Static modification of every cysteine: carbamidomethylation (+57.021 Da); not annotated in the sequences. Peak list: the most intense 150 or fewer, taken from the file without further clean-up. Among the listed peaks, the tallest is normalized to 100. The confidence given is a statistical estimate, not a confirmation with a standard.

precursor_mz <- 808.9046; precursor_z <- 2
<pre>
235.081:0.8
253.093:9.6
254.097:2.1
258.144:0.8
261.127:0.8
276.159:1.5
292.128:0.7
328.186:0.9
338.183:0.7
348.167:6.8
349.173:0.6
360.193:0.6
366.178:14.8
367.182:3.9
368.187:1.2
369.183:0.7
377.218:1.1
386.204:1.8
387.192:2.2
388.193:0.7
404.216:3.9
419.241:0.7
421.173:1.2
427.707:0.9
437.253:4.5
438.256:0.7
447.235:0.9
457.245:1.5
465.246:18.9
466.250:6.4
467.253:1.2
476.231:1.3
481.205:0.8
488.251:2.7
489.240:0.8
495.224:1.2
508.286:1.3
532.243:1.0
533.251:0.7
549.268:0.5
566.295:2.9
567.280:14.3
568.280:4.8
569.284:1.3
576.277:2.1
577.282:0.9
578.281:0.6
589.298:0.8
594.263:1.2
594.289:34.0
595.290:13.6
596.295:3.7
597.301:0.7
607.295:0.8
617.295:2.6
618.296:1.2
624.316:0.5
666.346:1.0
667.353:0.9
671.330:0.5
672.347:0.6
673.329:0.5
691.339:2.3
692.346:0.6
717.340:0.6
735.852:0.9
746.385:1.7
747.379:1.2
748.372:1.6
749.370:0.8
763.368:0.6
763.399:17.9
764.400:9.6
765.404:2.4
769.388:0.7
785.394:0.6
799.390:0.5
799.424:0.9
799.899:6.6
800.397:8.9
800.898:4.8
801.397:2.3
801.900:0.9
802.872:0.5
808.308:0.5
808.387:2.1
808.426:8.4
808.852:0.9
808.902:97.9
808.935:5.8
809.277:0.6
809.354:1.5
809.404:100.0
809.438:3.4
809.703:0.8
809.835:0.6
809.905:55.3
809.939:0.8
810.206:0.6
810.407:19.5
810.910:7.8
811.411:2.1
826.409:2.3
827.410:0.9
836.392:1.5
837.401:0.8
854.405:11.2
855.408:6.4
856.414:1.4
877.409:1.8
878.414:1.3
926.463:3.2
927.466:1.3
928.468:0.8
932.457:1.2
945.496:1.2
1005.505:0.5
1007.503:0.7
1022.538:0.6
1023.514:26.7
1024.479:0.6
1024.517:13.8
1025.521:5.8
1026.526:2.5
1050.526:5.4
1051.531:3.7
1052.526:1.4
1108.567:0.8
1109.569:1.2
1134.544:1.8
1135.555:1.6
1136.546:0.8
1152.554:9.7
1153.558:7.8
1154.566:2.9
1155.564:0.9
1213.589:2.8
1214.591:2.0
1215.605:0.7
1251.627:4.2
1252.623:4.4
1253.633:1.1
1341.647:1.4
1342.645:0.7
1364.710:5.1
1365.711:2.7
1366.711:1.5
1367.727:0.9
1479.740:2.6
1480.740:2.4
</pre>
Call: HDLVEPYPVYQEK (99%)
Mods: none
Formula: C75H109N17O23
Calculated mass: 1615.7882 Da
Precursor error: +4.0 ppm
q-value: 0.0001
Matched peaks:
235.081,b2-H2O
253.093,b2
254.097,b2+i
258.144,y2-H2O
276.159,y2
292.128,internal YQ
328.186,internal DLV
338.183,a3
348.167,b3-H2O
349.173,b3-H2O+i
360.193,internal YPV
366.178,b3
367.182,b3+i
368.187,b3+2i
386.204,y3-H2O
387.192,y3-NH3
388.193,y3-NH3+i
404.216,y3
421.173,internal YQE
427.707,b7(2+)
437.253,a4
438.256,a4+i
447.235,b4-H2O
457.245,internal PYPV
465.246,b4
466.250,b4+i
467.253,b4+2i
476.231,b8(2+)
488.251,internal PVYQ
549.268,y4-H2O
566.295,a5
567.280,y4
568.280,y4+i
569.284,y4+2i
576.277,b5-H2O
577.282,b5-H2O+i
578.281,b5-H2O+2i
594.289,b5
595.290,b5+i
596.295,b5+2i
597.301,b5+3i
607.295,b10(2+)
617.295,internal PVYQE
618.296,internal PVYQE+i
666.346,y5
671.330,b11(2+)
673.329,b6-H2O
691.339,b6
692.346,b6+i
735.852,b12(2+)
748.372,internal PYPVYQ
749.370,internal PYPVYQ+i
763.399,y6
764.400,y6+i
765.404,y6+2i
799.899,precursor-H2O(2+)
800.397,precursor-NH3(2+)
800.898,precursor-NH3(2+)+i
801.397,precursor-NH3(2+)+2i
801.900,precursor-NH3(2+)+3i
808.902,precursor(2+)
826.409,a7
827.410,a7+i
836.392,b7-H2O
837.401,b7-H2O+i
854.405,b7
855.408,b7+i
856.414,b7+2i
926.463,y7
927.466,y7+i
928.468,y7+2i
1005.505,y8-H2O
1022.538,a9
1023.514,y8
1024.517,y8+i
1025.521,y8+2i
1026.526,y8+3i
1050.526,b9
1051.531,b9+i
1052.526,b9+2i
1134.544,y9-H2O
1135.555,y9-H2O+i
1152.554,y9
1153.558,y9+i
1154.566,y9+2i
1155.564,y9+3i
1213.589,b10
1214.591,b10+i
1251.627,y10
1252.623,y10+i
1253.633,y10+2i
1341.647,b11
1342.645,b11+i
1364.710,y11
1365.711,y11+i
1366.711,y11+2i
1479.740,y12
1480.740,y12+i

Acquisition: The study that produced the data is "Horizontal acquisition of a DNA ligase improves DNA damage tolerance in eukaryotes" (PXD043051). The material is from Adineta vaga. The sample: material: whole animal soluble protein extract. Proteins were digested with trypsin. What were the spectra measured on? timsTOF Pro.